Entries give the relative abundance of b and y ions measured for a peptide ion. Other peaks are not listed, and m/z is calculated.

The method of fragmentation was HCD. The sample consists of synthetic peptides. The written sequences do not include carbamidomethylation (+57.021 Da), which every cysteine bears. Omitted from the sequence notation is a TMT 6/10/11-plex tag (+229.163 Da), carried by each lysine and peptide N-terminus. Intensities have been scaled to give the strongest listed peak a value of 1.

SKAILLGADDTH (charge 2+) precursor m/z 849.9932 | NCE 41
156.077 / 1.00 y_1
257.124 / 0.23 y_2
317.202 / 0.06 b_1
372.151 / 0.05 y_3
487.178 / 0.04 y_4
542.878 / 0.09 b_6(2+)
571.389 / 0.12 b_7(2+)
606.908 / 0.03 b_8(2+)
615.237 / 0.07 y_6
664.421 / 0.12 b_9(2+)
674.460 / 0.27 b_2
721.935 / 0.15 b_10(2+)
728.321 / 0.04 y_7
745.497 / 0.54 b_3
858.581 / 0.47 b_4
971.665 / 0.35 b_5
1084.749 / 0.11 b_6
1141.771 / 0.07 b_7
1212.808 / 0.03 b_8
1327.835 / 0.06 b_9
1442.862 / 0.12 b_10

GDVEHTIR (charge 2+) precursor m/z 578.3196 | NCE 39
175.119 / 1.00 y_1
288.203 / 0.17 y_2
384.198 / 0.56 b_5(2+)
402.219 / 0.65 b_2
434.722 / 0.48 b_6(2+)
435.227 / 0.19 y_7(2+)
491.264 / 0.14 b_7(2+)
501.287 / 0.16 b_3
526.310 / 0.55 y_4
630.330 / 0.97 b_4
655.352 / 0.08 y_5
754.421 / 0.49 y_6
767.389 / 0.28 b_5
868.436 / 0.11 b_6
869.448 / 0.14 y_7

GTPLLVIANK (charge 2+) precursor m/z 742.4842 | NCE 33
287.192 / 0.17 b_1
376.276 / 0.30 y_1
388.239 / 1.00 b_2
490.319 / 0.28 y_2
548.868 / 0.06 y_8(2+)
561.356 / 0.53 y_3
598.376 / 0.30 b_4
599.392 / 0.06 y_9(2+)
674.440 / 0.59 y_4
711.460 / 0.55 b_5
773.508 / 0.43 y_5
810.529 / 0.47 b_6
886.592 / 0.14 y_6
923.613 / 0.25 b_7
994.650 / 0.15 b_8
999.676 / 0.02 y_7
1096.729 / 0.60 y_8
1108.693 / 0.09 b_9
1197.777 / 0.03 y_9